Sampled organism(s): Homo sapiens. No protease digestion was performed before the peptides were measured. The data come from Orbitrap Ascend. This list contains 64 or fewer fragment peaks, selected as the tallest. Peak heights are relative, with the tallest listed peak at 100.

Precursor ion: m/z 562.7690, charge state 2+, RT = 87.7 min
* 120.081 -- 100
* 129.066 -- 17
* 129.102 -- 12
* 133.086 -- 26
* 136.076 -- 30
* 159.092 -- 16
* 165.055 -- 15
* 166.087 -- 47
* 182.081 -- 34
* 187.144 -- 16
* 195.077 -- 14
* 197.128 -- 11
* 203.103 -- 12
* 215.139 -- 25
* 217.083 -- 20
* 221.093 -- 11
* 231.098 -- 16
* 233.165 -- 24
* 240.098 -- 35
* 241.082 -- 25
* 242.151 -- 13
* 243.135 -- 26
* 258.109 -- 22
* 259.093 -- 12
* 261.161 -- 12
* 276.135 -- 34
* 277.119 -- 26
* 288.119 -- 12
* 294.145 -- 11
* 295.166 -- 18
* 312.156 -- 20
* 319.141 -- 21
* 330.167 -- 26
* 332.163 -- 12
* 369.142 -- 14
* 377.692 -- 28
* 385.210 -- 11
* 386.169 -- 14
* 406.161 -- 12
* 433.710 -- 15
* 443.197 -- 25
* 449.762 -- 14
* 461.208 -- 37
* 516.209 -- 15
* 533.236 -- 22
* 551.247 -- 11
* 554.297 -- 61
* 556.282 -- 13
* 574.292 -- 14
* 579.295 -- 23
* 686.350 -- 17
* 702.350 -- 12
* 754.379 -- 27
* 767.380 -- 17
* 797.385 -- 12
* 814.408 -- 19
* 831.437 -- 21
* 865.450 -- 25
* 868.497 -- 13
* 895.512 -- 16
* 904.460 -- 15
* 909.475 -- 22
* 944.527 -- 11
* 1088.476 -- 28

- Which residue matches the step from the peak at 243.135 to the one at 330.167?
  The spacing of 87.032 matches serine (S), whose residue mass is 87.032.

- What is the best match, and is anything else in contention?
  #1 LESMIQEQF, probability 99%

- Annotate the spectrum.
  166.09 -> y1, 294.15 -> y2, 551.25 -> y4, 243.14 -> b2, 330.17 -> b3, 461.21 -> b4, 574.29 -> b5, 702.35 -> b6, 276.14 -> y2-H2O, 277.12 -> y2-NH3, 406.16 -> y3-NH3, 533.24 -> y4-H2O, 312.16 -> b3-H2O, 443.20 -> b4-H2O, 556.28 -> b5-H2O, 215.14 -> a2, 332.16 -> int. SMI, 386.17 -> int. QEQ, 120.08 -> imm F

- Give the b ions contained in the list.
  b2, b3, b4, b5 and b6.

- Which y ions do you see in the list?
  y1, y2 and y4.

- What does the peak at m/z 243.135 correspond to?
  At m/z 243.135 the ion is b2, which denotes the first 2 residues (LE), charge 1+.

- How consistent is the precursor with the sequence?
  The computed m/z is 562.7683; the error is therefore +1.3 ppm.